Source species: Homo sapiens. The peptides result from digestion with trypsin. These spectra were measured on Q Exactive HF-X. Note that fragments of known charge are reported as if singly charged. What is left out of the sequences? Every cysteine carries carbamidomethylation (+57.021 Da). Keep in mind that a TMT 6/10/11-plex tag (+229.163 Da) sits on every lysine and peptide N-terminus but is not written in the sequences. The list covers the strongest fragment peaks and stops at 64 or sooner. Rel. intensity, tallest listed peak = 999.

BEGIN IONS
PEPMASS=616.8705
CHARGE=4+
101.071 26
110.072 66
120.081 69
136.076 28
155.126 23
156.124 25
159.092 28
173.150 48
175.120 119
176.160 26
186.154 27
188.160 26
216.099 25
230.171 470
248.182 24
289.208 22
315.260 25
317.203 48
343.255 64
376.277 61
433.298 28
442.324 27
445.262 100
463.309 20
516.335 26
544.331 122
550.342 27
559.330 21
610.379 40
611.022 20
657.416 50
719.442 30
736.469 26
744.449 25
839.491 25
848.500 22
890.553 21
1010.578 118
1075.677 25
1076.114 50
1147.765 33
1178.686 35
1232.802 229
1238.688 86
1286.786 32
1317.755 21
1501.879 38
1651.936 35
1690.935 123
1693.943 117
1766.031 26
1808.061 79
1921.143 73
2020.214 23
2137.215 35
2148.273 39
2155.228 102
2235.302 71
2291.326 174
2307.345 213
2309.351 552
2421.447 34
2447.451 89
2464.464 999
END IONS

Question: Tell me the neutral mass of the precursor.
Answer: It is 2463.453 Da, since (m/z − 1.00728) × 4 gives that value.

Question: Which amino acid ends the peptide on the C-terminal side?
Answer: R, arginine.

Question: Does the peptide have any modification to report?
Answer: Modifications to report: none.

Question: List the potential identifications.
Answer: SQVISNAKNTVQGFKR 99%

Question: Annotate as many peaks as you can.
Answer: Q immonium = 101.071; F immonium = 120.081; y(1) = 175.120; cleaved tag = 230.171; a(1) = 289.208; b(1) = 317.203; b(2) = 445.262; a(3) = 516.335; b(3) = 544.331; b(4) = 657.416; y(4)-NH3 = 719.442; y(4) = 736.469; b(5) = 744.449; y(8) = 1178.686; b(8) = 1286.786; b(10) = 1501.879; y(12) = 1808.061; y(13) = 1921.143; y(14) = 2020.214; y(15) = 2148.273; prec = 2464.464

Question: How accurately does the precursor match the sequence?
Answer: Calculated m/z 616.8705 implies an error of -0.1 ppm.

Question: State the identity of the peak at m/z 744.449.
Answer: It is b(5) at m/z 744.449: the first 5 residues (SQVIS), charge 1+.

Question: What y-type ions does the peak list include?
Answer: y1, y4, y8, y12, y13, y14 and y15.